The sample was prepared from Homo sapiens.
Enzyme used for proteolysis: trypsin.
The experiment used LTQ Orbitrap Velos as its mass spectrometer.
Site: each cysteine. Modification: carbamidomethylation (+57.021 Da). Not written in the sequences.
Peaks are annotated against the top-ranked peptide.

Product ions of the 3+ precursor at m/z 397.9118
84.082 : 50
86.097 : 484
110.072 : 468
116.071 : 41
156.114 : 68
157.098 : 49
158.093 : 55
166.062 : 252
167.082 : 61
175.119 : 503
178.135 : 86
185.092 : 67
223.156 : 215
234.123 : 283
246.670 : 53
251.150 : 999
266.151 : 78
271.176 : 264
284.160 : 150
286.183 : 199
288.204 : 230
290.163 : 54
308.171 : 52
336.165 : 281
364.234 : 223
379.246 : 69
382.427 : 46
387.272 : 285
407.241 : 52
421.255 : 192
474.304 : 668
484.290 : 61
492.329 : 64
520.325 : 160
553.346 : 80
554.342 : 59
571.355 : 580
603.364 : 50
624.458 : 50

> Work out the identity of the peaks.
175.119 = y_1 +R, 288.204 = y_2 +I, 387.272 = y_3 +V, 474.304 = y_4 +S, 571.355 = y_5 +P, 286.183 = y_5^2, 251.150 = b_2 +LH, 364.234 = b_3 +L, 421.255 = b_4 +G, 520.325 = b_5 +V, 158.093 = y_1-NH3, 271.176 = y_2-NH3, 553.346 = y_5-H2O, 603.364 = b_6-H2O, 223.156 = a_2, 492.329 = a_5, 157.098 = internal-GV, 167.082 = internal-PS-H2O, 185.092 = internal-PS, 266.151 = internal-PSV-H2O, 284.160 = internal-PSV, 308.171 = internal-HLG, 407.241 = internal-HLGV, 86.097 = Imm-L/I, 110.072 = Imm-H

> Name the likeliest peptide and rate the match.
  LHLGVTPSVIR (high, 99%)

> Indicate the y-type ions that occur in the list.
y1, y2, y3, y4 and y5.